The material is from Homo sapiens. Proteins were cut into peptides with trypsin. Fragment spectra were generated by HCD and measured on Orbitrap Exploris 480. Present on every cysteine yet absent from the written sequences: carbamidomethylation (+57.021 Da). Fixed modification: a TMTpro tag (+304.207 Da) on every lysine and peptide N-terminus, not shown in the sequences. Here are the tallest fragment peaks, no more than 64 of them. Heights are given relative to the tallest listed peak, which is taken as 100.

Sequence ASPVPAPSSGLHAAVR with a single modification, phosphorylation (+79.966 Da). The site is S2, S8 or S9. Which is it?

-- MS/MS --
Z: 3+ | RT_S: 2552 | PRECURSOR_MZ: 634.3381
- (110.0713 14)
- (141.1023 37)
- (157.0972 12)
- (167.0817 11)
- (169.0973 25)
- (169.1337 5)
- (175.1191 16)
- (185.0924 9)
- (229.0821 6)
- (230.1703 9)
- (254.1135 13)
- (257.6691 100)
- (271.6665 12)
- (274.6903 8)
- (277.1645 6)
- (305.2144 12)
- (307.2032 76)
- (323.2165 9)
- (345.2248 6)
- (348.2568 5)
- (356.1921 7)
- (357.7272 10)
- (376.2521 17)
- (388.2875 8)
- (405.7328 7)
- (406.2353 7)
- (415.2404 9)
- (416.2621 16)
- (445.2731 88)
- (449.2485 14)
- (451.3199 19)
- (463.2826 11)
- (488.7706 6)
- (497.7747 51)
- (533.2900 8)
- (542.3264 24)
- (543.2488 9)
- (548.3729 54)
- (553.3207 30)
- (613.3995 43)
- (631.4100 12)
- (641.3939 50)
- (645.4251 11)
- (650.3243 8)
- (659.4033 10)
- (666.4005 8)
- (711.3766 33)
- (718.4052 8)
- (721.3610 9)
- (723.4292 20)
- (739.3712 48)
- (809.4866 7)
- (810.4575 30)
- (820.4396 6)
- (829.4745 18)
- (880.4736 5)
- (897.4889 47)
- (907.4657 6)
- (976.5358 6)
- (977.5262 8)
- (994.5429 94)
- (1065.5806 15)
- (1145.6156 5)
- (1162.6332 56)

The modification must be on S2, not on S8, to fit y10^2+ at 497.7747, y10 at 994.5429 and y12 at 1162.6332. Fits S2, not S9: y10^2+ at 497.7747, y10 at 994.5429 and y12 at 1162.6332. The position is S2, as in AS(ph)PVPAPSSGLHAAVR.

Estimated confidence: almost certain, 99%
Annotation: y10 994.5429, b2-H3PO4 445.2731, y12 1162.6332, y10^2+ 497.7747, b4-H3PO4 641.3939, b4 739.3712, y9 897.4889, int(PA-CO) 141.1023, a4 711.3766, y5 553.3207, y8 810.4575, int(PA) 169.0973, b3-H3PO4 542.3264, y7 723.4292, b1 376.2521, y4 416.2621, y1 175.1191, y11 1065.5806, imm. H 110.0713, y9^2+ 449.2485, cleaved tag 305.2144, int(PS-CO) 157.0972, int(PS-H2O) 167.0817, int(PS) 185.0924, b2 543.2488, b4-H2O 721.3610, y11^2+ 533.2900, y6 666.4005, b6-H3PO4 809.4866, y8^2+ 405.7328, y10-H2O^2+ 488.7706, b6 907.4657, y10-H2O 976.5358, y3 345.2248, y5^2+ 277.1645, a1 348.2568, y12-NH3 1145.6156